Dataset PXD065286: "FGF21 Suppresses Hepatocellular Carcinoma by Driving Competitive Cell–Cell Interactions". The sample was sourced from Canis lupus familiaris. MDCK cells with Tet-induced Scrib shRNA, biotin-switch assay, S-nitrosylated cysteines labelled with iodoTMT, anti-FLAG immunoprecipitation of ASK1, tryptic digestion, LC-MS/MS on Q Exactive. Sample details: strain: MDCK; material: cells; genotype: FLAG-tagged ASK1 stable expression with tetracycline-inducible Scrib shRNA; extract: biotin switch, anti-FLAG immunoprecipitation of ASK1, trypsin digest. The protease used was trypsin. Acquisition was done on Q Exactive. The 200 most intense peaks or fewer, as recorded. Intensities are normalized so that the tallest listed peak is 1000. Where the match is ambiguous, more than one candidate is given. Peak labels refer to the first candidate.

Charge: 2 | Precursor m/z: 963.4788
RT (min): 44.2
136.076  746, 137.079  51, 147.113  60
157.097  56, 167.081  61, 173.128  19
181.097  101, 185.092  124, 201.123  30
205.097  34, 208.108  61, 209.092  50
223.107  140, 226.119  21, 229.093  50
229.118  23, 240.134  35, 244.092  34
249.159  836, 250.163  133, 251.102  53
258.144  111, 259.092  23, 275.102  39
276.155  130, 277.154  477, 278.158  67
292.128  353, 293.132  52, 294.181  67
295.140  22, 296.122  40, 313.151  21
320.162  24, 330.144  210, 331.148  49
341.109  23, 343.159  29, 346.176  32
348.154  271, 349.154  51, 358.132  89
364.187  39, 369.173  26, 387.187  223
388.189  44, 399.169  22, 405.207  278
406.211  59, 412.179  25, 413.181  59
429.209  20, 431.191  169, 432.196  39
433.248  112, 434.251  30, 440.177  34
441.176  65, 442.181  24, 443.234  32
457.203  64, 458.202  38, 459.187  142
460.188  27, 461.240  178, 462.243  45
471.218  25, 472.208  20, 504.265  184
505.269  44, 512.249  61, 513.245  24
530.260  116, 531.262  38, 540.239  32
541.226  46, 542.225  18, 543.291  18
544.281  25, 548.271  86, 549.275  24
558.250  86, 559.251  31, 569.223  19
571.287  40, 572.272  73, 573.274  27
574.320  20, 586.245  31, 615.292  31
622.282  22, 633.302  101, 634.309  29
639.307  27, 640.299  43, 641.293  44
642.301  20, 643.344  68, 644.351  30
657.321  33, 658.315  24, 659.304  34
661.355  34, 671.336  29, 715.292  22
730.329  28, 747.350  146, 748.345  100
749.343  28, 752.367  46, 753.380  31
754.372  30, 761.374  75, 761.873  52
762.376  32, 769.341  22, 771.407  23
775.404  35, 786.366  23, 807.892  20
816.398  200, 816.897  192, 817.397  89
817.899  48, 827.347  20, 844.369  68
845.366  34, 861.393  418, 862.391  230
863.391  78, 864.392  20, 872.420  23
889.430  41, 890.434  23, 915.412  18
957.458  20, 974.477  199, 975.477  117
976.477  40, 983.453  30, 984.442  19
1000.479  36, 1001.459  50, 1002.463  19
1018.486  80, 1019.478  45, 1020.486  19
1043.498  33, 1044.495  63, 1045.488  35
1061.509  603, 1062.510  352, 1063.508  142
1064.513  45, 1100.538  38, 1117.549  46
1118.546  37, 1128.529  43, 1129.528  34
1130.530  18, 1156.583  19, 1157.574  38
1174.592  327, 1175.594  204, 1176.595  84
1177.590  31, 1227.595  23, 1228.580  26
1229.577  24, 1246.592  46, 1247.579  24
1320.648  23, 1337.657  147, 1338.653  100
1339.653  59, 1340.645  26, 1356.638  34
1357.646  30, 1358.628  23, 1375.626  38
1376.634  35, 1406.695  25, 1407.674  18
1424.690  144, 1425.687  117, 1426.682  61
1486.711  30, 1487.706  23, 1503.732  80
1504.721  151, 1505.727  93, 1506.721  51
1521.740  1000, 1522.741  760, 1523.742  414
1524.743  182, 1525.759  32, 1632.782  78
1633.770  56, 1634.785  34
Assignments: 147.113 y1 +K | 276.155 y2 +E | 504.265 y4 +VE | 633.302 y5 +E | 747.350 y6 +N | 861.393 y7 +N | 974.477 y8 +I | 1061.509 y9 +S | 1174.592 y10 +L | 1337.657 y11 +Y | 1424.690 y12 +S | 761.374 y13++ +P | 277.154 b2 +IY | 752.367 b6 | 258.144 y2-H2O | 387.187 y3-H2O | 615.292 y5-H2O | 730.329 y6-NH3 | 844.369 y7-NH3 | 957.458 y8-NH3 | 1043.498 y9-H2O | 1156.583 y10-H2O | 1157.574 y10-NH3 | 816.398 y14-H2O++ | 571.287 b5-H2O | 572.272 b5-NH3 | 1503.732 b13-H2O | 1504.721 b13-NH3 | 1632.782 b14-H2O | 249.159 a2 | 157.097 PS-CO internal | 167.081 PS-H2O internal | 173.128 LS-CO internal | 185.092 PS internal | 201.123 LS internal | 223.107 SY-CO internal | 226.119 QP internal | 229.093 NN internal | 229.118 EV internal | 244.092 NE internal | 251.102 SY internal | 259.092 EE internal | 292.128 YQ internal | 295.140 QPS-H2O internal | 313.151 QPS internal | 330.144 PSY-H2O internal | 343.159 NEV internal | 346.176 SYL-H2O internal | 348.154 PSY internal | 358.132 NNE internal | 364.187 SYL internal | 429.209 SINN internal | 457.203 NNEV internal | 461.240 PSYL internal | 471.218 INNE internal | 548.271 PSYLS internal | 661.355 PSYLSI internal | 136.076 imm Y | 137.079 imm Y isotope | 250.163 a2 isotope | 278.158 b2 isotope | 293.132 YQ internal isotope | 331.148 PSY-H2O internal isotope | 388.189 y3-H2O isotope | 458.202 NNEV internal isotope | 462.243 PSYL internal isotope | 505.269 y4 isotope | 549.275 PSYLS internal isotope | 573.274 b5-NH3 isotope | 634.309 y5 isotope | 761.873 y13++ isotope | 762.376 y13++ 2nd isotope | 816.897 y14-H2O++ isotope | 817.397 y14-H2O++ 2nd isotope | 817.899 y14-H2O++ 3rd isotope | 845.366 y7-NH3 isotope | 862.391 y7 isotope | 863.391 y7 2nd isotope | 864.392 y7 3rd isotope | 975.477 y8 isotope | 976.477 y8 2nd isotope | 1062.510 y9 isotope | 1063.508 y9 2nd isotope | 1064.513 y9 3rd isotope | 1175.594 y10 isotope | 1176.595 y10 2nd isotope | 1177.590 y10 3rd isotope | 1338.653 y11 isotope | 1339.653 y11 2nd isotope | 1340.645 y11 3rd isotope | 1425.687 y12 isotope | 1426.682 y12 2nd isotope | 1505.727 b13-NH3 isotope | 1506.721 b13-NH3 2nd isotope
Candidate: IYQPSYLSINNEVEEK
Match probability: 99%
Precursor error: +0.6 ppm | Matched intensity: 62% | Cleavages seen: 13 of 15 | Protein: mitogen-activated protein kinase kinase kinase (MAP3K5, A0A8C0M897) | Residues: 561-576 | Stretches of unproven order: I1-Y2, V13-E14